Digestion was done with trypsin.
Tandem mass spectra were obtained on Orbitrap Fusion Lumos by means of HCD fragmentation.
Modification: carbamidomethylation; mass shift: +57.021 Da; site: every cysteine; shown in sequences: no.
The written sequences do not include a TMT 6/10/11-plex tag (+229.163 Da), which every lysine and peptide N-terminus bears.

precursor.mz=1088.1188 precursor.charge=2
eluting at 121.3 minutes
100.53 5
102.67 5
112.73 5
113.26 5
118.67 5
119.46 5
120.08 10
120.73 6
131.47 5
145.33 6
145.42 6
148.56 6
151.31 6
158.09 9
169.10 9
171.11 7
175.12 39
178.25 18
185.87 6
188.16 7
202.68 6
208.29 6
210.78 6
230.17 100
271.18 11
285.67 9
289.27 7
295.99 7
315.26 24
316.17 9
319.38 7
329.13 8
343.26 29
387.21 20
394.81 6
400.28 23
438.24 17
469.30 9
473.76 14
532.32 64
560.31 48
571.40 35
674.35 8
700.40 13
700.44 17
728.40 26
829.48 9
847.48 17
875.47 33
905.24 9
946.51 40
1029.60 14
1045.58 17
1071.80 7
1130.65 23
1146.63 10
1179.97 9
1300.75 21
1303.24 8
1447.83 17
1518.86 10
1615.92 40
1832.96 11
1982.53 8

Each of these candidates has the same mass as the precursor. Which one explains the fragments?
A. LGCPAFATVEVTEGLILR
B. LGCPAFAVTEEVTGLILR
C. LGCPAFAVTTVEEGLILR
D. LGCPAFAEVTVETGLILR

(C)
Ion matches (b and y): 16 for A, 17 for B, 19 for C and 13 for D.

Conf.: 99%
Annotated peaks:
230.17 → whole tag
532.32 → a3
560.31 → b3
946.51 → b7
1615.92 → y15
175.12 → y1
571.40 → y5
875.47 → b6
343.26 → b1
728.40 → b5
315.26 → a1
400.28 → b2
1130.65 → y10
1300.75 → y12
387.21 → int PAFA
1447.83 → y13
847.48 → a6
1045.58 → b8
700.44 → y6
1029.60 → y9
700.40 → a5
1832.96 → y17
271.18 → y2-NH3
1146.63 → b9
120.08 → immonium F
1518.86 → y14
158.09 → y1-NH3
316.17 → int PAF
169.10 → int PA
829.48 → y7
329.13 → int CPA
171.11 → int AV